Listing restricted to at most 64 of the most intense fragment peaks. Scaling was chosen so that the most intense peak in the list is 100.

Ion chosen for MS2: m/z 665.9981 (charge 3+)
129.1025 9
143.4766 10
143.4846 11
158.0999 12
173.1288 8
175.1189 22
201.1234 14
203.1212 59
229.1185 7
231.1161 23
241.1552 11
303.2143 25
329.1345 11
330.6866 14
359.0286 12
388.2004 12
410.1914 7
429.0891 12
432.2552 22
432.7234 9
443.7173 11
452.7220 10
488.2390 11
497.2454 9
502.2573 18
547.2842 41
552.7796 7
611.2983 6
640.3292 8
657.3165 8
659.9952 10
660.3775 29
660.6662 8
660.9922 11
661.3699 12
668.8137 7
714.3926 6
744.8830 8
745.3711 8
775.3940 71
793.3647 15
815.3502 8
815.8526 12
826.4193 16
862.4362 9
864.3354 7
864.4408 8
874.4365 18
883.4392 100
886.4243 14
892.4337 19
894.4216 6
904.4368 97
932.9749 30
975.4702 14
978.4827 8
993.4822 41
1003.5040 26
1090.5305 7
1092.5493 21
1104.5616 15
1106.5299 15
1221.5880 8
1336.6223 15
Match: MVNYREVTVEDLDEKR
Estimated confidence: 99%
Other contenders: n/a
Molecular formula: C84H138N24O30S
Precursor error: -0.3 ppm
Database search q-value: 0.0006
Taxon: Caenorhabditis elegans
Observed mass: 1994.972 Da
Fragment assignments: 175.1189 [y1]; 303.2143 [y2]; 432.2552 [y3]; 547.2842 [y4]; 330.6866 [y5++]; 775.3940 [y6]; 388.2004 [y6++]; 904.4368 [y7]; 452.7220 [y7++]; 1003.5040 [y8]; 502.2573 [y8++]; 1104.5616 [y9]; 552.7796 [y9++]; 744.8830 [y12++]; 826.4193 [y13++]; 883.4392 [y14++]; 932.9749 [y15++]; 231.1161 [b2]; 793.3647 [b6]; 892.4337 [b7]; 993.4822 [b8]; 497.2454 [b8++]; 1092.5493 [b9]; 1221.5880 [b10]; 611.2983 [b10++]; 1336.6223 [b11]; 668.8137 [b11++]; 886.4243 [y7-H2O]; 443.7173 [y7-H2O++]; 975.4702 [b8-H2O]; 488.2390 [b8-H2O++]; 203.1212 [a2]; 864.4408 [a7]; 659.9952 [parent-H2O+++]; 173.1288 [int VT-CO]; 201.1234 [int VT]; 229.1185 [int EV]

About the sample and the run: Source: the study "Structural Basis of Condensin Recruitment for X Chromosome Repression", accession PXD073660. The sample was sourced from Caenorhabditis elegans. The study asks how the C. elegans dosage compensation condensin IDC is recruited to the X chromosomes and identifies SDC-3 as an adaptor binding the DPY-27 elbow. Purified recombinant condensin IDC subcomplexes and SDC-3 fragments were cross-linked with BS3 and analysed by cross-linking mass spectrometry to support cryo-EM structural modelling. Sample details: treatment: BS3 cross-linking; dose: 0.5 mM BS3; extract: in-gel trypsin digest of cross-linked bands. The sample was digested using trypsin. Instrument: Orbitrap Ascend.